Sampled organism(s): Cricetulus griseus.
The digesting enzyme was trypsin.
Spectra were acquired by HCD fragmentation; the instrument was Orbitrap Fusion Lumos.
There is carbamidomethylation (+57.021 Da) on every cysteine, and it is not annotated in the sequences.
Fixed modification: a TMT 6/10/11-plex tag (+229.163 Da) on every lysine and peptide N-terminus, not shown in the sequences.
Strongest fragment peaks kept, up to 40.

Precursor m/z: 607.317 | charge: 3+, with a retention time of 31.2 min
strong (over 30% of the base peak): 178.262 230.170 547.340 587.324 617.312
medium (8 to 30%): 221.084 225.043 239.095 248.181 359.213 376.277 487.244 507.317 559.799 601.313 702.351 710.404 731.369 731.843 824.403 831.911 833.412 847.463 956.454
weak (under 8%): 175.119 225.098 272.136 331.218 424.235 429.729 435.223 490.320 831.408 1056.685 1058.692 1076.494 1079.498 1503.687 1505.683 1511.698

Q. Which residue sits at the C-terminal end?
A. That is lysine (K).

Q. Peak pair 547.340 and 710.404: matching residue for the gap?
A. Observed difference: 163.064. Matching residue: tyrosine (Y). Residue mass: 163.063.

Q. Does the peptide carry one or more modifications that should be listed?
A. No reportable modification.

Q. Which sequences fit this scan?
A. ELDDRDHYGNK [confident, 99%]

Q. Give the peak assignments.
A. tag ion (230.170), DR internal (272.136), a1 (331.218), b1 (359.213), y1 (376.277), y5++ (424.235), b5++ (429.729), b6++ (487.244), y2 (490.320), y3 (547.340), y7++ (559.799), b3 (587.324), precursor-H2O+++ (601.313), y8++ (617.312), b4 (702.351), y4 (710.404), y10++ (731.369), y5 (847.463), b6-NH3 (956.454)

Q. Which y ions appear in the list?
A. y1, y2, y3, y4, y5, y7, y8 and y10.